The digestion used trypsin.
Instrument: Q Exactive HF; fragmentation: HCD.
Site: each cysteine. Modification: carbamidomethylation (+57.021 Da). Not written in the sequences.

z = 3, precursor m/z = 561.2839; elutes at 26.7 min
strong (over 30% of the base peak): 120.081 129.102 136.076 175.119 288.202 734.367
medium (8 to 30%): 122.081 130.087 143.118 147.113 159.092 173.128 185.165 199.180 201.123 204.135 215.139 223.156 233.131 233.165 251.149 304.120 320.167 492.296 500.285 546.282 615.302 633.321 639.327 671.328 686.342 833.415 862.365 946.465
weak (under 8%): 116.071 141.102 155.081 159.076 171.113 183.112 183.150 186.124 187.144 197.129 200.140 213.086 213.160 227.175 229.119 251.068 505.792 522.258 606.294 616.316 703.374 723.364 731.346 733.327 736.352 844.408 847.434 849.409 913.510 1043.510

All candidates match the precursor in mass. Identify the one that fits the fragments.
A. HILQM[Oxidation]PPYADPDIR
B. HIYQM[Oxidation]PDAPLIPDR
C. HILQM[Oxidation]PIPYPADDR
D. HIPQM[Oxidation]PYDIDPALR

A fits best. b and y ions that find a matching peak: 13 for A, 3 for B, 8 for C and 3 for D.

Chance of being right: 99%
What each peak is:
y1	175.119
y2	288.202
y4	500.285
y5	615.302
y6	686.342
y7	849.409
y8	946.465
y9	1043.510
y9^2	522.258
b2	251.149
b4	492.296
b5	639.327
b5^2	320.167
a2	223.156
immonium Y	136.076